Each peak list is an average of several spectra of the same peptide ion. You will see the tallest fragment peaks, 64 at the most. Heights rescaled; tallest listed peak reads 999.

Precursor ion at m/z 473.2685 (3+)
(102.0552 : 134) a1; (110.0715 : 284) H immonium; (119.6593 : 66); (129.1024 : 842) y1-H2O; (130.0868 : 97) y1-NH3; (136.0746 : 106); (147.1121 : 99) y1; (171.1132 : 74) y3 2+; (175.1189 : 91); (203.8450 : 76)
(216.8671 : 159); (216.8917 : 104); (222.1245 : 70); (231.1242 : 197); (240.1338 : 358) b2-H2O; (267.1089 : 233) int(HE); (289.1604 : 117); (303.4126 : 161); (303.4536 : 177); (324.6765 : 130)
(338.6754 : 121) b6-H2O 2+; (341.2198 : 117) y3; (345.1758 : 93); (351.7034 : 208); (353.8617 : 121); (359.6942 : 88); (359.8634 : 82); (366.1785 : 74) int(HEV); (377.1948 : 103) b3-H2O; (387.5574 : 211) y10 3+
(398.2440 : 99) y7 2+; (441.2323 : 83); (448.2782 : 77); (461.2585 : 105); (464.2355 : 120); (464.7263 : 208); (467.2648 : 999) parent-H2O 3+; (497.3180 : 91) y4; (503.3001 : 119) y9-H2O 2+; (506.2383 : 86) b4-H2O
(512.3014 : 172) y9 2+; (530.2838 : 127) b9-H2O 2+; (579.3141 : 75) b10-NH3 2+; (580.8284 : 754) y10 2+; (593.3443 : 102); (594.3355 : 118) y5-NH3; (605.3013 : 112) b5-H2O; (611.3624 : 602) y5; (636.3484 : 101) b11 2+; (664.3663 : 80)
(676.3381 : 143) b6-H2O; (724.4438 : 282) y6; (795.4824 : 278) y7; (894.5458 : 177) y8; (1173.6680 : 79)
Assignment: EKHEVALNRPPK (confidence 99%)
Mods: none | Chemical formula: C62H104N20O18 | Calculated mass: 1416.7837 Da | Matched intensity: 71% | Bond coverage: 9 of 11 | Order taken from the database: E1-K2

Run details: Taxon: Escherichia coli. Fragmentation method: HCD.